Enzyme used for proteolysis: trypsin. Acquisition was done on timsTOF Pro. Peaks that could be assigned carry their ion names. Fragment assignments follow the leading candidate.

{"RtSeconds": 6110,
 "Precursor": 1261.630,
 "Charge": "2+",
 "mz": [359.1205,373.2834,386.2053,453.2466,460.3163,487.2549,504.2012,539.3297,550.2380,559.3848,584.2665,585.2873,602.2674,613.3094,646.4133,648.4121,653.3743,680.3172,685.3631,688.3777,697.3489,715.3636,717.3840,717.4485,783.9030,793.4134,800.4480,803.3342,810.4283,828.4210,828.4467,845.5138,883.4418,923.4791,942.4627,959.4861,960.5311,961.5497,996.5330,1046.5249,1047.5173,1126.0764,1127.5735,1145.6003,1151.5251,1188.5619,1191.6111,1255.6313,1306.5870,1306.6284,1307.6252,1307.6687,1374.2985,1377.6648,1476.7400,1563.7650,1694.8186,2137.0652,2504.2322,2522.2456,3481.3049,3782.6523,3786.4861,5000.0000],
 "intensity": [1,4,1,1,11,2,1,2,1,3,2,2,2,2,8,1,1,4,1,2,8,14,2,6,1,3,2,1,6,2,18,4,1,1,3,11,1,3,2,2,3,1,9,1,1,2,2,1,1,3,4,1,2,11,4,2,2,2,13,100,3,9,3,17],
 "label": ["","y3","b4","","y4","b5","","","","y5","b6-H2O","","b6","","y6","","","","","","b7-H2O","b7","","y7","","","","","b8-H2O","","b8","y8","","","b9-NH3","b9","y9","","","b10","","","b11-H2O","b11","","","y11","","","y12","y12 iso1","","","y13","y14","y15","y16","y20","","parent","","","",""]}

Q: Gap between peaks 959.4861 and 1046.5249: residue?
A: Between the peaks lies a gap of 87.0388, matching serine (S), for which the residue mass is 87.0320.

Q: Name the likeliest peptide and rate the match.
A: SNALTDLIMSVADC[Carbamidomethyl]ADQASVSLLK
Certainty: confident

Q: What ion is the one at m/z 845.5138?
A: The annotation at m/z 845.5138 is y8, which stands for the last 8 residues (QASVSLLK), charge 1+.